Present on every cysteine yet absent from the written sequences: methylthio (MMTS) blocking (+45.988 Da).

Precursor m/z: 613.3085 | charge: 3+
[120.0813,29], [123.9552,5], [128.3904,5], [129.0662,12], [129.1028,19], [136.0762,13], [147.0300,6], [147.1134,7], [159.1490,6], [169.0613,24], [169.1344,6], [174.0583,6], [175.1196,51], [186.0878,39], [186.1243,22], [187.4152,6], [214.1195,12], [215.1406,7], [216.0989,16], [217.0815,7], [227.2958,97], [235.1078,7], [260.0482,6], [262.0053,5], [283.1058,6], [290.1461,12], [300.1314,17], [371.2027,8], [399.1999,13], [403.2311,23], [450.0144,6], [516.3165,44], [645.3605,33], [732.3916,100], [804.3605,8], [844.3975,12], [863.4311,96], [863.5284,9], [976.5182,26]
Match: GQNVFNTTIMSEIIDR
Reliability: 0.99
Also possible: -
PTMs: none
Chemical formula: C78H128N22O27S
Bonds covered: 11 of 15
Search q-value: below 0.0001
Neutral mass: 1836.904 Da
Peak labels:
[120.0813,29] F immonium, [123.9552,5] ?, [128.3904,5] ?, [129.0662,12] ?, [129.1028,19] ?, [136.0762,13] ?, [147.0300,6] ?, [147.1134,7] ?, [159.1490,6] ?, [169.0613,24] b2-NH3, [169.1344,6] ?, [174.0583,6] ?, [175.1196,51] y1, [186.0878,39] b2, [186.1243,22] int(NV-CO), [187.4152,6] ?, [214.1195,12] int(NV), [215.1406,7] int(TI), [216.0989,16] int(NT), [217.0815,7] int(SE), [227.2958,97] ?, [235.1078,7] ?, [260.0482,6] ?, [262.0053,5] ?, [283.1058,6] b3-NH3, [290.1461,12] y2, [300.1314,17] b3, [371.2027,8] a4, [399.1999,13] b4, [403.2311,23] y3, [450.0144,6] ?, [516.3165,44] y4, [645.3605,33] y5, [732.3916,100] y6, [804.3605,8] ?, [844.3975,12] b8-H2O, [863.4311,96] y7, [863.5284,9] ?, [976.5182,26] y8

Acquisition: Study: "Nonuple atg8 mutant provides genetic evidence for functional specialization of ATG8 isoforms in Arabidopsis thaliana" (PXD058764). The sample material stems from Arabidopsis thaliana. The sample: strain: Col-0; material: seedlings, 7-day-old; extract: streptavidin pull-down of biotinylated proteins, on-bead trypsin digest. Protein cleavage by trypsin. Instrument: Orbitrap Exploris 480, HCD.